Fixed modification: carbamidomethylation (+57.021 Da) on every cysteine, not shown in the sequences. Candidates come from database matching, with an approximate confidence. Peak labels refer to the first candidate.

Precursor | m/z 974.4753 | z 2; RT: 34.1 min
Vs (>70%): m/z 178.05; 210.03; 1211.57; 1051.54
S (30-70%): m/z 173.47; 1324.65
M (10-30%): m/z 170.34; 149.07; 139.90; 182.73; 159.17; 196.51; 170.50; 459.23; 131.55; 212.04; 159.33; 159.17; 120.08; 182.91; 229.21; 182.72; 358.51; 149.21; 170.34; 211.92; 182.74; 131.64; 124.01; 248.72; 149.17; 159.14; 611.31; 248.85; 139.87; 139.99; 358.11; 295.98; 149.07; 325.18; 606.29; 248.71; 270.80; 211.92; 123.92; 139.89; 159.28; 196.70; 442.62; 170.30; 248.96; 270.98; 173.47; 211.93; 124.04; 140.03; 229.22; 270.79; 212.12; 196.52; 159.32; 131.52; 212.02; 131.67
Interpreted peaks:
y5	611.31
y9	1051.54
y10 +C	1211.57
y10^2+	606.29
y11 +I	1324.65
b4-H2O	459.23
imm(F)	120.08
Putative IDs:
1. LDFTFICPTEITEFSK [75%]
2. something unlisted [25%]
Neutral mass: 1946.936 Da

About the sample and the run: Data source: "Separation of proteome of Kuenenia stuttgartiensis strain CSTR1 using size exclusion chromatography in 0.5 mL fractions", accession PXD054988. The sample originates from Candidatus Kuenenia stuttgartensis. The sample: run type: fraction series; strain: CSTR1; material: cell extract; extract: size exclusion fraction F18 (0.5 mL); fraction: F18. Peptides were generated by digestion with trypsin. The mass spectrometer used was Orbitrap Fusion, with HCD as the fragmentation method.